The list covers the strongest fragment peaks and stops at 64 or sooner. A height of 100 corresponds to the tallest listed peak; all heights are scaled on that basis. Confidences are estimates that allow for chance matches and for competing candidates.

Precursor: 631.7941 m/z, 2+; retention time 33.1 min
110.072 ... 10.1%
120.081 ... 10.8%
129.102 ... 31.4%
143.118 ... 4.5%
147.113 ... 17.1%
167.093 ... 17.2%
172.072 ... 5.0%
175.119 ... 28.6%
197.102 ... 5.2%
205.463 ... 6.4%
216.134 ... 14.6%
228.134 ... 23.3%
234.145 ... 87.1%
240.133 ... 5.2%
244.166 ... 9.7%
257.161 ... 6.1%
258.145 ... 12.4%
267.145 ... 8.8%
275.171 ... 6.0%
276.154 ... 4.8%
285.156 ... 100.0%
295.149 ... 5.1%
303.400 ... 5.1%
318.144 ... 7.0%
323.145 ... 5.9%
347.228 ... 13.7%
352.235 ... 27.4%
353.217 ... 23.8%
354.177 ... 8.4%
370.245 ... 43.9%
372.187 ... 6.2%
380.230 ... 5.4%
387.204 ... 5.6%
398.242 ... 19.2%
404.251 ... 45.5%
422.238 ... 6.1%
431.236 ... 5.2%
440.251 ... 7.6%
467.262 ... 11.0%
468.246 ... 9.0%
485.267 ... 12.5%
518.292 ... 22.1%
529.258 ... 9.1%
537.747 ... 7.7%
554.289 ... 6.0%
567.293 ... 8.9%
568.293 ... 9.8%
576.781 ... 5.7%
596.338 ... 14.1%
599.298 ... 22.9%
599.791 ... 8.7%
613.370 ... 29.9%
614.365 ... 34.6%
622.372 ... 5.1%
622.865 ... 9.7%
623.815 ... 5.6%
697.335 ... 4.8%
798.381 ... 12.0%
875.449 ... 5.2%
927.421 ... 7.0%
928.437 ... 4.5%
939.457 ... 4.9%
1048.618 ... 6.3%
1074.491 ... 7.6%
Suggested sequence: STFETEHAGQR
P(correct): 0.90
Modifications: none | Matched intensity: 12% | Bonds covered: 7 of 10 | Organism: Homo sapiens | Stretches of unproven order: S1-T2, A8-Q10
Peak labels: imm. H (110.07), imm. F (120.08), y1 (175.12), b3-H2O (318.14), y4 (431.24), y9++ (537.75), y5 (568.29), y6 (697.34), y7 (798.38), y8 (927.42), y9 (1074.49)

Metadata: This one is from Homo sapiens. The study examines how H3.3K27M oncohistones drive CREB5/ID1 expression to sustain stem-like states in diffuse intrinsic pontine glioma cells, and how CREB5 cooperates with BRG1. Flag-tag immunoprecipitation coupled with mass spectrometry was used to identify interaction partners of a Flag-tagged bait, compared with an empty-vector control. Sample details: material: anti-Flag immunoprecipitate from whole-cell lysate; extract: Flag affinity pull-down, SDS-PAGE gel bands. Proteolytic enzyme: trypsin. Data were collected with HCD fragmentation on Q Exactive HF.